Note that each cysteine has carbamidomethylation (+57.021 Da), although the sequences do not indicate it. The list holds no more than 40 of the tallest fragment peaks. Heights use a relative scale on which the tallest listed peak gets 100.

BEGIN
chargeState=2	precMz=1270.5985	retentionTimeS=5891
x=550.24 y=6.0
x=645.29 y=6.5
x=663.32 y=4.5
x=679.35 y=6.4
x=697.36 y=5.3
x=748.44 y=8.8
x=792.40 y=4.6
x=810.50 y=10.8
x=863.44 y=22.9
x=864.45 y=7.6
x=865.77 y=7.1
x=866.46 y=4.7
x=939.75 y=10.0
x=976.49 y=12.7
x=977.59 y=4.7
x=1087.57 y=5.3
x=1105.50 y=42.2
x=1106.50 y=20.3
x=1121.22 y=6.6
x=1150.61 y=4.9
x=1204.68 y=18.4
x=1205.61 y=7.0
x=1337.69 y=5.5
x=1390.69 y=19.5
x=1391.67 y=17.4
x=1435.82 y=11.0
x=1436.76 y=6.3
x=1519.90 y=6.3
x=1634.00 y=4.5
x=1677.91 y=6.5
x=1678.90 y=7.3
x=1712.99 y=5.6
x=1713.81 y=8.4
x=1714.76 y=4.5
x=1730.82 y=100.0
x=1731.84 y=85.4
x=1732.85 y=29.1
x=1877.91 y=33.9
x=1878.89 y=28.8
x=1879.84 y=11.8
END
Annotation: 748.44 is y6, 863.44 is y7 +D, 976.49 is y8 +L, 1105.50 is y9 +E, 1204.68 is y10 +V, 1390.69 is y11 +W, 1519.90 is y12 +E, 1730.82 is y14 +PN, 1877.91 is y15 +F, 939.75 is y15++, 1121.22 is y18++ +ISY, 663.32 is b6, 810.50 is b7 +F, 1150.61 is b10 +PNE, 1435.82 is b12 +WV, 1677.91 is b14 +EL, 1087.57 is y9-H2O, 1712.99 is y14-H2O, 1713.81 is y14-NH3, 645.29 is b6-H2O, 792.40 is b7-H2O, 864.45 is y7 M+1, 977.59 is y8 M+1, 1106.50 is y9 M+1, 1205.61 is y10 M+1, 1391.67 is y11 M+1, 1436.76 is b12 M+1, 1678.90 is b14 M+1, 1714.76 is y14-NH3 M+1, 1731.84 is y14 M+1, 1878.89 is y15 M+1
Match: AVEISYFPNEWVELDQENTEK
Probability correct: 0.99
Other contenders: none in contention
Mass error: +2.7 ppm
Taxon: Mesomycoplasma hyopneumoniae
Observed mass: 2539.182 Da
Residues whose order the peaks leave open: A1-E3, I4-Y6, P8-N9, Q16-K21

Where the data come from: The study's record names Mesomycoplasma hyopneumoniae 232 and Mycoplasma feriruminatoris. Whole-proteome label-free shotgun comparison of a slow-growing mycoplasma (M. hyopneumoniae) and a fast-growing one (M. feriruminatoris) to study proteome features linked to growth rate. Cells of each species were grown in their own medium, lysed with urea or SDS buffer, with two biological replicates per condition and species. Experimental condition: strain: 232; material: cells; medium: Hayflick medium without glucose with 0.5% sodium pyruvate; time: 48 h growth. Protein cleavage by trypsin. Setup: LTQ Orbitrap Velos, CID. Fragment tolerance: 0.5 m/z.